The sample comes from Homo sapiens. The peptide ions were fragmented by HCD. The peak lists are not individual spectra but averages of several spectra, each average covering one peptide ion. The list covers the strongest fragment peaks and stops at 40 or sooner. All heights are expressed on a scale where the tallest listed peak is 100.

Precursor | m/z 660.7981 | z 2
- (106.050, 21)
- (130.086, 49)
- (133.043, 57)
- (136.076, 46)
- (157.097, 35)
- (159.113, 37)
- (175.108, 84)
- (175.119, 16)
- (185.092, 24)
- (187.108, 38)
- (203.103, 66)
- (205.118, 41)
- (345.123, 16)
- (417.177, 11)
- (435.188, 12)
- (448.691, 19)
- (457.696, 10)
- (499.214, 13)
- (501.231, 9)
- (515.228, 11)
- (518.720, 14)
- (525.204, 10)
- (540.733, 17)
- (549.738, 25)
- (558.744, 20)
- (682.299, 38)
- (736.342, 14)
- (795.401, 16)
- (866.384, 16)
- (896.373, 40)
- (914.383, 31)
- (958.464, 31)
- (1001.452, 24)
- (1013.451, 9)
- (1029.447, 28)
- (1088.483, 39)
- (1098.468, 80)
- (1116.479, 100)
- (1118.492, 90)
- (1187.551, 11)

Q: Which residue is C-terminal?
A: It is serine (S).

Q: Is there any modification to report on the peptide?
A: Modified: yes (carbamidomethylation on C3).

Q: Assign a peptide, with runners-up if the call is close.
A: TTC(+57.02)YRPSYSVS (confidence 99%)

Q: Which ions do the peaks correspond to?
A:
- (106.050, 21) y1
- (130.086, 49) unassigned
- (133.043, 57) C(cam) immonium
- (136.076, 46) Y immonium
- (157.097, 35) unassigned
- (159.113, 37) unassigned
- (175.108, 84) a2
- (175.119, 16) unassigned
- (185.092, 24) b2-H2O
- (187.108, 38) y2-H2O
- (203.103, 66) b2
- (205.118, 41) y2
- (345.123, 16) b3-H2O
- (417.177, 11) unassigned
- (435.188, 12) internal PSYS
- (448.691, 19) unassigned
- (457.696, 10) unassigned
- (499.214, 13) unassigned
- (501.231, 9) unassigned
- (515.228, 11) b8++
- (518.720, 14) unassigned
- (525.204, 10) unassigned
- (540.733, 17) unassigned
- (549.738, 25) b9-H2O++
- (558.744, 20) b9++
- (682.299, 38) b5
- (736.342, 14) unassigned
- (795.401, 16) y7
- (866.384, 16) b7
- (896.373, 40) unassigned
- (914.383, 31) unassigned
- (958.464, 31) y8
- (1001.452, 24) a8
- (1013.451, 9) unassigned
- (1029.447, 28) b8
- (1088.483, 39) a9
- (1098.468, 80) b9-H2O
- (1116.479, 100) b9
- (1118.492, 90) y9
- (1187.551, 11) unassigned

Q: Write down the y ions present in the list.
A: y1, y2, y7, y8 and y9.